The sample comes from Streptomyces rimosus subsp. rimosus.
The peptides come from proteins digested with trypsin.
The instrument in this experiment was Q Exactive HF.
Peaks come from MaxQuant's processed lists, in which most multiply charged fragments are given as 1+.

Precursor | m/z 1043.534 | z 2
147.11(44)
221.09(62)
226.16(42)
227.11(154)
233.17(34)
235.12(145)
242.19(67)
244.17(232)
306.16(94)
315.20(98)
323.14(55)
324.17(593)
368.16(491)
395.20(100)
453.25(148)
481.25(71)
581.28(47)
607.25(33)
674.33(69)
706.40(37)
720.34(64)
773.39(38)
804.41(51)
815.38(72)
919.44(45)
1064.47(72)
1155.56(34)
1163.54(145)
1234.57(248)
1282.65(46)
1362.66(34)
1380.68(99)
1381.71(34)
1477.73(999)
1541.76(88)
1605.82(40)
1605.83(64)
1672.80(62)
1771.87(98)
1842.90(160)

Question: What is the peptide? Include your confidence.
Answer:
1. YGFIKPPQHVDVC[Carbamidomethyl]MVAPK, probability 99%

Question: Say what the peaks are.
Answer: y1 = 147.11 | b2 = 221.09 | y2-H2O = 226.16 | int IK = 242.19 | y2 = 244.17 | y3 = 315.20 | b3 = 368.16 | a4 = 453.25 | b4 = 481.25 | int PPQHVD = 674.33 | b6 = 706.40 | y7 = 804.41 | y8 = 919.44 | y10 = 1155.56 | b11 = 1282.65 | y12-H2O = 1362.66 | y12 = 1380.68 | y13 = 1477.73 | b13 = 1541.76 | y14 = 1605.83 | b14 = 1672.80 | b15 = 1771.87 | b16 = 1842.90

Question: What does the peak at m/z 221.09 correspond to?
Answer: That peak, m/z 221.09, is b2: the first 2 residues (YG), charge 1+.

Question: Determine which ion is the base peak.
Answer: For m/z 1477.73, the assignment is y13: the last 13 residues (PPQHVDVCMVAPK), charge 1+.